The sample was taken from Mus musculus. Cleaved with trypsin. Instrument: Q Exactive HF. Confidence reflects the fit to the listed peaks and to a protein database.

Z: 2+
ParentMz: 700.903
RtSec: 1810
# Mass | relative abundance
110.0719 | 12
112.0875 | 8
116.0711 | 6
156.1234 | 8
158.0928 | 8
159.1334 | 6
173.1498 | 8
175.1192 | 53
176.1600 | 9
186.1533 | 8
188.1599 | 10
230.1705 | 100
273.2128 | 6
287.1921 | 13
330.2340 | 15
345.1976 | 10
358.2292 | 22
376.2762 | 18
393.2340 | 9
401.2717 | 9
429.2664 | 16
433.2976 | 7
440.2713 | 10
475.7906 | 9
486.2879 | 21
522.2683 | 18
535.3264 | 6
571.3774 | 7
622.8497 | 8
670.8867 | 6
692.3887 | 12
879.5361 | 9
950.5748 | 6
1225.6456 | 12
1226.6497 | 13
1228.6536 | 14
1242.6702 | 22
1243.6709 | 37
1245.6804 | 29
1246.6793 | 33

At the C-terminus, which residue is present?
That is arginine (R).

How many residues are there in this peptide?
Number of residues: 7.

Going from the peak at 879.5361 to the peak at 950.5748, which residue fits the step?
The residue matching the gap of 71.0387 is alanine (A), residue mass 71.0371.

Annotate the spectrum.
y1+ +R 175.1192
y4+ +AFE 522.2683
b1+ +(+229.16)-Y 393.2340
b3+ +K(+229.16)E 879.5361
b4+ +A 950.5748
b4++ 475.7906
y1-NH3+ 158.0928
precursor-NH3++ 692.3887
imm(R-NH3) 112.0875
whole tag 230.1705

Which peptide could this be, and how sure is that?
(+229.16)-YK(+229.16)EAFER - 0.98

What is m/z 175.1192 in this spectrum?
The ion observed at m/z 175.1192 is y1+. It represents the last residue (R), charge 1+.